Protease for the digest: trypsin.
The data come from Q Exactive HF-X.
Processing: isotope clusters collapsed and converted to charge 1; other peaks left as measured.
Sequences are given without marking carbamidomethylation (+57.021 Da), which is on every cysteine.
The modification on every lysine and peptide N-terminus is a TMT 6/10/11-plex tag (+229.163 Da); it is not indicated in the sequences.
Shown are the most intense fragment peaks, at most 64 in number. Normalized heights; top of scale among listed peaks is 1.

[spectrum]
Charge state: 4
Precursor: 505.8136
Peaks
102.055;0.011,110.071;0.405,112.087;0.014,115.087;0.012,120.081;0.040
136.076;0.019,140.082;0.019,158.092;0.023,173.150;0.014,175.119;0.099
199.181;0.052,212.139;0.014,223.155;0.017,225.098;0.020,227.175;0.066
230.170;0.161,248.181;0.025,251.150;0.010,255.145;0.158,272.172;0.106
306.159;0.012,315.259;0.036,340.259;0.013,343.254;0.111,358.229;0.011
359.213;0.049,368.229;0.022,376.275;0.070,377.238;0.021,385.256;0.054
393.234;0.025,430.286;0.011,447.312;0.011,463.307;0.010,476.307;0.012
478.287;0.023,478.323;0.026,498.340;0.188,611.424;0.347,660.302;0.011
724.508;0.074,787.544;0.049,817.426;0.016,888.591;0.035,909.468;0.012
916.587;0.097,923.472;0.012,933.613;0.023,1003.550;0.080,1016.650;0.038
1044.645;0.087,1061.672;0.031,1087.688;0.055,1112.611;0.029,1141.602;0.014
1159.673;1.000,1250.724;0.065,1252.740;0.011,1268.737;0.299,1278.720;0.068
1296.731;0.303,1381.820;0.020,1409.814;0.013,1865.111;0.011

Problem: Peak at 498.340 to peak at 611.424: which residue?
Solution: The spacing comes out at 113.084. That corresponds to leucine or isoleucine (L/I), residue mass 113.084.

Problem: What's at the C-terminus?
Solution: That is arginine (R).

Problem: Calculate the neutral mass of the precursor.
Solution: 2019.225 Da; that is (m/z − 1.00728) times 4.

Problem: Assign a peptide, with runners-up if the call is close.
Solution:
#1 ISKEQDHIIIIPR (99%)

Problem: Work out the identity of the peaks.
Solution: 175.12 y1 +R | 272.17 y2 +P | 385.26 y3 +I | 498.34 y4 +I | 611.42 y5 +I | 724.51 y6 +I | 343.25 b1 +I | 430.29 b2 +S | 787.54 b3 +K | 916.59 b4 +E | 1044.65 b5 +Q | 1159.67 b6 +D | 1296.73 b7 +H | 1409.81 b8 +I | 158.09 y1-NH3 | 255.15 y2-NH3 | 368.23 y3-NH3 | 1278.72 b7-H2O | 315.26 a1 | 888.59 a4 | 1016.65 a5 | 1268.74 a7 | 1381.82 a8 | 199.18 internal II-CO | 223.16 internal HI-CO | 227.18 internal II | 251.15 internal HI | 340.26 internal III | 102.06 imm E | 110.07 imm H | 112.09 imm R-NH3 | 230.17 tag ion

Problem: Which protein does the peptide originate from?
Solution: Gamma-adducin (ADD3, Q9UEY8), residues 165 to 177.